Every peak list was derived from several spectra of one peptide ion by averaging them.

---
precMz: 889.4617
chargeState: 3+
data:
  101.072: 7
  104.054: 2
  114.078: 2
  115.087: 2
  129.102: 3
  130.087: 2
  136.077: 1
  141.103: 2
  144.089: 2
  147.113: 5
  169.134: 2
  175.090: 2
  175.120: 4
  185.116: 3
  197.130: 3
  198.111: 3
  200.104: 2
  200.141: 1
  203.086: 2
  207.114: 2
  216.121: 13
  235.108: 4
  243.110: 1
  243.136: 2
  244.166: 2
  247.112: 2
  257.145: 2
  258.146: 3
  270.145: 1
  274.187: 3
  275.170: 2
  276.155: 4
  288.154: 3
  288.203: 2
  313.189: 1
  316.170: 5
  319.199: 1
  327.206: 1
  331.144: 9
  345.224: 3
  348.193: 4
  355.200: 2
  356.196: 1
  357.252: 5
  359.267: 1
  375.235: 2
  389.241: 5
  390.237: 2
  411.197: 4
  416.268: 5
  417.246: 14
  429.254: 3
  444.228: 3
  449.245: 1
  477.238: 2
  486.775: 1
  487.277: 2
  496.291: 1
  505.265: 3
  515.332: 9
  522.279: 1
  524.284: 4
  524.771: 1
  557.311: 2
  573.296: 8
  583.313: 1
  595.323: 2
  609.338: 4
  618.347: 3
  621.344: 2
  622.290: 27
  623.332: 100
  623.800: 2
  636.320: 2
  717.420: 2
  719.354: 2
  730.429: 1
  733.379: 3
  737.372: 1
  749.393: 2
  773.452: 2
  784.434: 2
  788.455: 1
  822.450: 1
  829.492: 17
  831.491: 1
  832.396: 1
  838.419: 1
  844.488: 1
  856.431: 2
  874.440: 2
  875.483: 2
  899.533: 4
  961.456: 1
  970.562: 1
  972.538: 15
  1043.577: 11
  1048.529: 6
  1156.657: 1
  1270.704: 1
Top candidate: MAQILDTTPQPAQN(deam)IAPSAVIDATAK
P(correct): 98%
Modifications: deamidation on N14; Explained intensity: 20%; Bond coverage: 17 of 25
Assigned peaks:
101.072,immonium Q
104.054,immonium M
129.102,y1-H2O
130.087,y1-NH3
147.113,y1
175.090,a2
200.141,y2-H2O
203.086,b2
319.199,y3
331.144,b3
390.237,y4
444.228,b4
486.775,y10++
487.277,y10++ 13C
505.265,y5
557.311,b5
618.347,y6
717.420,y7
784.434,y16++
788.455,y8
856.431,b8-H2O
874.440,b8
875.483,y9
972.538,y10
1043.577,y11
1156.657,y12

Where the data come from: Sample species: Escherichia coli. Acquired with HCD fragmentation.